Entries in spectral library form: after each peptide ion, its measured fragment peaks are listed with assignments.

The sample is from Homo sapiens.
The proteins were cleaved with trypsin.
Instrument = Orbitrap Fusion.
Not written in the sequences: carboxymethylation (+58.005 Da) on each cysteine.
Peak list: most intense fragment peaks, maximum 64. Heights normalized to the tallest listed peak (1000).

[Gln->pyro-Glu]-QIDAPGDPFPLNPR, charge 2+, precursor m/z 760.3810
840.4792, 1000 [y7] | 270.1098, 559 [PGD internal] | 596.3556, 338 [y5] |
185.1656, 222 | 850.4233, 214 | 340.1527, 210 [b3] |
272.1719, 146 [y2] | 555.2933, 143 [y10++] | 1109.5869, 141 [y10] |
481.3483, 116 | 481.1791, 112 | 175.1199, 95 [y1] |
136.0756, 93 | 994.6326, 91 | 955.5137, 87 [y8] |
173.4656, 87 | 481.2736, 83 | 597.3512, 82 |
565.3390, 81 | 120.0815, 81 [Imm-F] | 1301.6482, 81 |
197.1299, 77 [a2] | 155.0825, 77 [PG internal] | 341.7693, 72 |
183.1494, 70 | 494.0920, 70 | 129.1023, 70 |
715.4240, 67 | 261.1589, 65 | 147.1130, 62 |
125.8352, 54 | 143.5241, 51 | 130.0870, 51 |
124.2938, 46 | 110.1922, 38
Reliability: confident, 99%

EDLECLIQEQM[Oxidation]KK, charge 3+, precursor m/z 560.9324
173.4709, 1000 | 597.8019, 461 [y9++] | 662.3225, 356 [y10++] |
807.4082, 282 [y6] | 653.3164, 252 [y10-H2O++] | 129.1023, 189 [y1-H2O] |
460.7511, 189 [y7++] | 199.1811, 182 | 120.0809, 178 |
247.1127, 168 | 275.1068, 159 | 790.3802, 157 [y6-NH3] |
679.3422, 154 [y5] | 199.0720, 148 | 621.3138, 148 |
147.1128, 135 [y1] | 743.4055, 131 [y6-CH4SO] | 920.4929, 131 [y7] |
340.1553, 130 [b3-H2O] | 136.0762, 128 | 201.1237, 123 |
243.1343, 122 | 227.0659, 118 [b2-H2O] | 215.1401, 116 |
543.3276, 115 | 312.1568, 112 | 404.2063, 110 [y6++] |
227.1759, 106 | 550.2999, 103 [y4] | 294.1463, 102 |
481.2211, 101 | 542.3517, 98 | 517.2931, 97 [y8++] |
541.3459, 94 | 291.0656, 94 | 181.0608, 90 |
630.3162, 88 | 386.1370, 87 | 481.1542, 87 |
565.7955, 86 | 687.3594, 84 | 373.1867, 83 |
130.0871, 82 [y1-NH3] | 381.6769, 76 | 762.3589, 76 |
552.3084, 73 | 1244.7476, 73 | 175.1204, 71 |
468.8259, 70 | 464.2242, 70 | 217.0816, 68 [a2] |
331.1760, 64 [y5-H2O++] | 446.9013, 63 | 173.1291, 58 |
260.1955, 57 | 159.0918, 55 | 162.1490, 55 |
243.8333, 52 | 178.3465, 51 | 159.1122, 50 |
180.9518, 50 | 138.9990, 48
Reliability: confident, 99%

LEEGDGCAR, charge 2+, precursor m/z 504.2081
129.1026, 1000 | 173.4690, 916 | 300.0647, 843 |
765.2933, 829 [y7] | 299.0635, 688 | 244.1669, 666 |
215.1395, 587 [a2] | 147.1131, 466 | 464.1977, 452 [y4] |
243.1358, 415 [b2] | 486.2636, 395 | 416.0424, 384 |
258.1459, 358 | 276.1568, 346 | 175.1191, 321 [y1] |
261.2022, 310 | 149.0370, 238 | 110.0715, 233 |
260.1977, 233 | 149.0465, 231 | 148.9964, 227 |
636.2515, 226 [y6] | 167.0561, 213 | 200.1415, 211 |
149.0273, 210 | 894.3390, 201 [y8] | 301.0616, 198 |
418.9997, 193 | 747.2791, 190 [y7-H2O] | 344.9771, 179 |
749.3331, 172 | 130.0864, 172 | 400.9876, 155 |
275.2072, 148 | 440.2902, 143 | 346.9743, 137 |
244.0941, 134 | 272.1736, 131 | 674.3072, 131 |
228.1352, 131 | 357.1777, 131 | 876.2971, 125 |
581.2135, 122 | 149.0065, 118 | 177.6792, 115 |
216.2856, 113 | 148.9866, 110 | 240.1361, 109 |
158.0928, 107 [y1-NH3] | 151.9888, 101 | 147.9867, 100 |
162.2097, 88 | 120.0807, 86 | 125.1519, 79
Reliability: confident, 99%